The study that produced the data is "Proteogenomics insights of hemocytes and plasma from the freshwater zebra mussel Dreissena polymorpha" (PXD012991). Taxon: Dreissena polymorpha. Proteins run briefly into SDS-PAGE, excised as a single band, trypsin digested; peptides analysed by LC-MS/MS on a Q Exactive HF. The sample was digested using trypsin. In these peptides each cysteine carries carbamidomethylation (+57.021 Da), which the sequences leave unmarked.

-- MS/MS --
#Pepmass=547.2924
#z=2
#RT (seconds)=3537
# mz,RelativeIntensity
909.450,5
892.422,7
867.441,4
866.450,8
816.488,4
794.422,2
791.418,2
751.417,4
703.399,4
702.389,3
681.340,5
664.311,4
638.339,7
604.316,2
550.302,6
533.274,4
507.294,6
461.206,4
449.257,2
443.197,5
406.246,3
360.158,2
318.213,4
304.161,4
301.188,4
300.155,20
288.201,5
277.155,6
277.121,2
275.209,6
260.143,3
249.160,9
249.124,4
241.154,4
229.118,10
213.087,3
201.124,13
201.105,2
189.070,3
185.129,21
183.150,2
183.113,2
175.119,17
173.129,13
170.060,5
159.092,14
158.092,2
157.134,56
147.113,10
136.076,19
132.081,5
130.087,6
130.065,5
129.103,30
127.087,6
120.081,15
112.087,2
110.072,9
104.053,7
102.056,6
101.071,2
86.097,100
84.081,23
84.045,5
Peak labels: K-NH3 immonium 84.081; L/I immonium 86.097; M immonium 104.053; y1-H2O 129.103; y1-NH3 130.087; y1 147.113; a2 157.134; b2 185.129; internal LD-CO 201.124; internal LD 229.118; b3 300.155; y2-NH3 301.188; y2 318.213; internal DLM 360.158; y3 449.257; internal DLMT 461.206; y4-NH3 533.274; y4 550.302; y5-NH3 664.311; y5 681.340; y6 794.422; y7-NH3 892.422; y7 909.450
Shortlist:
  ALDLMTMK(+43.01)K - 0.90
Modified residues: carbamylation on K8; Theoretical neutral mass: 1092.5671 Da; Mass error: +2.8 ppm; Explained intensity: 60%; Cleavages seen: 7 of 8; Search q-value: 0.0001